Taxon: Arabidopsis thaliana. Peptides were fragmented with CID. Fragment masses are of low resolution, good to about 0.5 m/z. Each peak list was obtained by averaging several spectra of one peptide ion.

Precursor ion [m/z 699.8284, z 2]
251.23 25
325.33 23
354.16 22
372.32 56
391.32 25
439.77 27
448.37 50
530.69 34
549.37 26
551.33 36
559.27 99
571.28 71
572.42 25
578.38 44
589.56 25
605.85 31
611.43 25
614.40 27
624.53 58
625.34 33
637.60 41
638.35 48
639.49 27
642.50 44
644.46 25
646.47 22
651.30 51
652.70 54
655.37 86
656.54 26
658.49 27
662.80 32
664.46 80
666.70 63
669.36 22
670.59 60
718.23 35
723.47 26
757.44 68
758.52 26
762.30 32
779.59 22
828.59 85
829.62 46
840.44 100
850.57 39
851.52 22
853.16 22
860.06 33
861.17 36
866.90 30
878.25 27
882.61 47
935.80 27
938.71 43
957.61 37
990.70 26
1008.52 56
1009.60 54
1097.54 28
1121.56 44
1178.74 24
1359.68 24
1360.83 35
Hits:
  DGGAAAQAPTPAIGDS (very likely)
Theoretical neutral mass: 1397.6423 Da; Matched intensity: 33%
What each peak is:
- y4, 391.32
- y6, 559.27
- y8, 757.44
- y9, 828.59
- b5, 372.32
- b7, 571.28
- b8, 642.50
- b10, 840.44
- b12, 1008.52
- b13, 1121.56
- b14, 1178.74
- b5-H2O, 354.16
- b12-H2O, 990.70
- a8, 614.40
- b7 isotope, 572.42
- y8 isotope, 758.52
- y9 isotope, 829.62